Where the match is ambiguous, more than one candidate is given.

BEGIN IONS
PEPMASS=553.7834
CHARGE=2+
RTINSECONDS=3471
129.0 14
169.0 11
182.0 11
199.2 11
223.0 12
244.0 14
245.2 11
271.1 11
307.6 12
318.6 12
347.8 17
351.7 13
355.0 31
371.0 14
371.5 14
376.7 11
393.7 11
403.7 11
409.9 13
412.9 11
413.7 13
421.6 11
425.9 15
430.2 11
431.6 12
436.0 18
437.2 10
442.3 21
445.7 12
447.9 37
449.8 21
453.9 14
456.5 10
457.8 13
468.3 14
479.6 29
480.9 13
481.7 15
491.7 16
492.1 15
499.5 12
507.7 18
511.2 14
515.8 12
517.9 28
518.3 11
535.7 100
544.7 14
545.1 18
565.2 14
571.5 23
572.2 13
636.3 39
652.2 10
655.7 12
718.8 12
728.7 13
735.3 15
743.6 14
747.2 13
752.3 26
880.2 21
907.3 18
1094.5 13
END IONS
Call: QAGDVAQYVR
Assignment confidence: confident, 99%
Monoisotopic mass: 1105.5516 Da
Precursor error: +0.6 ppm
Protein: Cbb3-type cytochrome c oxidase subunit (ccoP, Q0K9A9)
Taxon: Cupriavidus necator
Measured neutral mass: 1105.552 Da
Fragment annotation:
- b2-H2O, 182.0
- y5^2, 318.6
- b4-NH3, 355.0
- y7^2, 425.9
- precursor-H2O^2, 544.7
- y4, 565.2
- y5, 636.3
- b7-H2O, 652.2
- y6, 735.3
- y8, 907.3

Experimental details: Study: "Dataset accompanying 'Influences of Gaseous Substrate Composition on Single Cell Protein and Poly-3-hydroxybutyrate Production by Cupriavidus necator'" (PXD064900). The sample is from Cupriavidus necator H16. Cupriavidus necator was grown in bioreactors on different H2:CO2 gas ratios (1:1, 3:1, 8:1) to study single cell protein and PHB production. Cell pellets were sampled on days 0, 1 and 7 for label-free proteomics to compare protein expression across gas ratios and time. Experimental condition: strain: H16 (ATCC 17699); material: cell pellet; medium: defined minimal medium DSM 55 modified. The proteins had been digested by trypsin. These spectra were measured on Orbitrap Fusion Lumos. Fragments were measured at unit resolution, so match them within 0.5 m/z.